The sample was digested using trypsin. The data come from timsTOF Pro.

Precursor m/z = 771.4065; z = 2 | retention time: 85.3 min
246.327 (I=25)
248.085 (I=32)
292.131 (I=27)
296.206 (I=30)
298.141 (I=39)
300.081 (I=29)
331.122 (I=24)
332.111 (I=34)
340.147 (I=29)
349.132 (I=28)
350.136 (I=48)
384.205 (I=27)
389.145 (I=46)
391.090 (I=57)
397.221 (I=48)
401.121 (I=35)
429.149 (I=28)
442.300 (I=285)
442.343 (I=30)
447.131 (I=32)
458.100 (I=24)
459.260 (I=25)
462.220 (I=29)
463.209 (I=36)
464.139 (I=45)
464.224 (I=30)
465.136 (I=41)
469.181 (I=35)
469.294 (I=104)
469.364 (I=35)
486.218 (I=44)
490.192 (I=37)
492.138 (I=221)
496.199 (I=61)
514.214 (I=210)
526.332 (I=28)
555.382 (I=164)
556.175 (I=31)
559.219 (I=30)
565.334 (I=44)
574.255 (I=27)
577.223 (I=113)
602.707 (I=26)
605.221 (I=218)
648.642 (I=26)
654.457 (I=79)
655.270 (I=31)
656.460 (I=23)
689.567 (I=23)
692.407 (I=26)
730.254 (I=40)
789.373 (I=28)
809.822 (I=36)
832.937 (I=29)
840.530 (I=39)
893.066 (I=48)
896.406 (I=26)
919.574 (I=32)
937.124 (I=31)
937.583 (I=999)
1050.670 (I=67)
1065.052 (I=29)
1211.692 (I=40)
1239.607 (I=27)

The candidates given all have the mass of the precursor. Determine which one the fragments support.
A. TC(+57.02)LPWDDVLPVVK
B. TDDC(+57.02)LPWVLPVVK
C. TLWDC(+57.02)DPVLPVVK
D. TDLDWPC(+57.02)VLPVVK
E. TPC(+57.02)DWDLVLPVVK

TDDC(+57.02)LPWVLPVVK (B).

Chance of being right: 0.99
Peak annotations: 332.111 = b3, 389.145 = int. DC(+57.02)L, 391.090 = int. DDC(+57.02), 397.221 = int. LPW, 442.300 = y4, 464.139 = a4, 469.294 = y8 2+, 492.138 = b4, 555.382 = y5, 577.223 = a5, 605.221 = b5, 654.457 = y6, 692.407 = int. PWVLPV, 840.530 = y7, 937.583 = y8, 1050.670 = y9